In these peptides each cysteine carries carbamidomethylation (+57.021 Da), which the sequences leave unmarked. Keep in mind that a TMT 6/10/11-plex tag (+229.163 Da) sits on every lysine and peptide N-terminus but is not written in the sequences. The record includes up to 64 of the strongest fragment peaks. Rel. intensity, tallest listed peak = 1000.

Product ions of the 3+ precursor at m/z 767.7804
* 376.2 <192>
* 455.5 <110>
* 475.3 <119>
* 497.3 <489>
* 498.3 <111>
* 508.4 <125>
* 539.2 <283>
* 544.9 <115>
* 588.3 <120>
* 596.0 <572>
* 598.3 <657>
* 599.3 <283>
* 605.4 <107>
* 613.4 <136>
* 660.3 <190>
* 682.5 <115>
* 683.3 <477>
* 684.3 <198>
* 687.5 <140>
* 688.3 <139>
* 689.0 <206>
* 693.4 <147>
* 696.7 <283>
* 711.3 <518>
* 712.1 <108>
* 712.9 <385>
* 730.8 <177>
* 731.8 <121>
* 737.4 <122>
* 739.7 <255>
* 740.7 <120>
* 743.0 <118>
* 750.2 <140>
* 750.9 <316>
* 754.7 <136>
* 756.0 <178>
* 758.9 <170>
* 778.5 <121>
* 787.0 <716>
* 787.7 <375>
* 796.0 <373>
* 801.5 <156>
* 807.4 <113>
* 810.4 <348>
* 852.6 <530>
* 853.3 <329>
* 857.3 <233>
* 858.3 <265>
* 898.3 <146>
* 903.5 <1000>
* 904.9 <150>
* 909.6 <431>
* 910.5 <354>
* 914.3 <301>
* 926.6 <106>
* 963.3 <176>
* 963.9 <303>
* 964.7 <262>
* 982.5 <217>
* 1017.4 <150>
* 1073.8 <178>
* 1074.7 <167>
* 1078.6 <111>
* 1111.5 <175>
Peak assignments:
* 497.3 = y4
* 598.3 = y5 +T
* 711.3 = y6 +L
* 982.5 = y9 +GTL
* 683.3 = b5
* 909.6 = b7 +PE
* 596.0 = b10²⁺ +PAI
* 689.0 = b12²⁺ +EG
* 739.7 = b13²⁺ +T
* 796.0 = b14²⁺ +L
* 852.6 = b15²⁺ +L
* 903.5 = b16²⁺ +T
* 1017.4 = b18²⁺ +DL
* 1073.8 = b19²⁺ +I
* 693.4 = y6-H2O
* 787.0 = b14-H2O²⁺
* 498.3 = y4 M+1
* 599.3 = y5 M+1
* 684.3 = b5 M+1
Hits:
- VLGALPEPAIEGTLLTDLIH	0.90
PTMs: only the fixed ones; Theoretical neutral mass: 2300.3194 Da; Matched intensity: 47%; Bond coverage: 11 of 19; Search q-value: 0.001; Protein's organism: Paratrimastix pyriformis; Observed mass: 2300.319 Da; Peptide ends: one end was not made by the enzyme; Order not shown by the fragments: V1-L5, P6-E7, P8-I10, D17-L18

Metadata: Material from Paratrimastix pyriformis was analysed. Sample conditions: material: cells; tmt channels: differential centrifugation subcellular fractions (LOPIT). Proteolytic enzyme: trypsin. Instrument: Orbitrap Fusion (fragmentation by CID). Expect fragment mass errors of up to 0.5 m/z.